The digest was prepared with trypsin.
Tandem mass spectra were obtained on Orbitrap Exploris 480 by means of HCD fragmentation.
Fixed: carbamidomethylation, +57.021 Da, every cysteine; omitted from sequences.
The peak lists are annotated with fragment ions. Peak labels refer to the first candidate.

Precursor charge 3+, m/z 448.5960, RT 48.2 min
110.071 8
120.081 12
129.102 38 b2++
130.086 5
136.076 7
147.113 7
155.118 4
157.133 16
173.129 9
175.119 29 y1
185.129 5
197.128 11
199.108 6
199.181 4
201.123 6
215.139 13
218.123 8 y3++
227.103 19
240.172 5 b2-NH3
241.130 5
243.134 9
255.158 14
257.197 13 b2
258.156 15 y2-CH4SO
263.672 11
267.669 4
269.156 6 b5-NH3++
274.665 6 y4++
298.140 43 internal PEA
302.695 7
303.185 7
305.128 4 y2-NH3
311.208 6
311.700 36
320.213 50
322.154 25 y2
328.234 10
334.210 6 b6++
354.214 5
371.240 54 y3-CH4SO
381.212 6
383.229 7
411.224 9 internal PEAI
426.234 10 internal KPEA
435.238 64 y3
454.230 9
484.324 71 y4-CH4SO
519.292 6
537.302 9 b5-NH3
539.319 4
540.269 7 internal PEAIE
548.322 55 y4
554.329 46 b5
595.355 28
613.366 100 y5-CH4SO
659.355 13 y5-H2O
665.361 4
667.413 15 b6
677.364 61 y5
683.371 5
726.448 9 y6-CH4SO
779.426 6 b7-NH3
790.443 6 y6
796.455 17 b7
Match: KKPEAIEILM[Oxidation]R
Posterior probability: 99%
Alternatives: none
Modified residues: oxidation on M10
Chemical formula: C59H106N16O17S
Error: +1.4 ppm
Bond coverage: 7 of 10
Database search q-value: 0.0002
Measured neutral mass: 1342.766 Da